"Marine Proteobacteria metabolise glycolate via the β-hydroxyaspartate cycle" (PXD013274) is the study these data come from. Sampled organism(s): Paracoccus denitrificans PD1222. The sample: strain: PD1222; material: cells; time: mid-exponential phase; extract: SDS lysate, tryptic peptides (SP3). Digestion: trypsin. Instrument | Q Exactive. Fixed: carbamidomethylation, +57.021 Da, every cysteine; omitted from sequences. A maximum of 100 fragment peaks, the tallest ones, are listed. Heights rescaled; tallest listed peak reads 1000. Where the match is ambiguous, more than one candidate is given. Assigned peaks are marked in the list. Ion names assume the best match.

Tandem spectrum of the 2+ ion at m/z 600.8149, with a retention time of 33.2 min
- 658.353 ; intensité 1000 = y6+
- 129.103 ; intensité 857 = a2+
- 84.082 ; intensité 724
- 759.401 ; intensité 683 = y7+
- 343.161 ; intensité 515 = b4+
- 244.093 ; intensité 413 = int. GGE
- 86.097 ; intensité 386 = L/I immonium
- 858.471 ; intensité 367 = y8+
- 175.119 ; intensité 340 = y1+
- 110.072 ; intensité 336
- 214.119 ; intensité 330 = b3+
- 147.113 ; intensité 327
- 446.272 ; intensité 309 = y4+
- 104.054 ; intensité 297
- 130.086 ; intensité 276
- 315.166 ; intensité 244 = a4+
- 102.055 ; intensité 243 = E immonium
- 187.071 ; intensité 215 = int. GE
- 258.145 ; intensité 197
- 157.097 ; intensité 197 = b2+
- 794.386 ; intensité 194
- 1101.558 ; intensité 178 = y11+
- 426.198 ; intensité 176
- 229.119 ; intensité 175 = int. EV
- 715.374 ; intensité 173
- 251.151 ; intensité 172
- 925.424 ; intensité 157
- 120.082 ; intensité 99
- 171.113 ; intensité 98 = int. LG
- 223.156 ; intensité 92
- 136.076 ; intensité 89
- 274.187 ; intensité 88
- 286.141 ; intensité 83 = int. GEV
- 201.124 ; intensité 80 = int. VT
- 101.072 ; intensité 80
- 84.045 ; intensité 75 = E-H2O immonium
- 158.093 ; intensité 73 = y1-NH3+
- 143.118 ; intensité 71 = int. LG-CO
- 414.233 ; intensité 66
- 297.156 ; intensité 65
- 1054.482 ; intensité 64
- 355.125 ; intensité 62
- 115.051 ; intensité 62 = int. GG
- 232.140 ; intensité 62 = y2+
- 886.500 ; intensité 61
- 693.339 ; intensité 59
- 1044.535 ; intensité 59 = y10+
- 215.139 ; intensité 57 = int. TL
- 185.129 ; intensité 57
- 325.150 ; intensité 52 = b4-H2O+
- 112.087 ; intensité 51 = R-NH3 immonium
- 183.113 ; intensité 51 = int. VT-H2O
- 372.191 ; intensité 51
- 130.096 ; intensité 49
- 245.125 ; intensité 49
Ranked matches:
1. VGGEVTPDTLGR (very high)
Elemental formula: C50H85N15O19 | Explained intensity: 64% | Cleavages seen: 9 of 11 | Residues the ladder does not order: P7-D8, T9-L10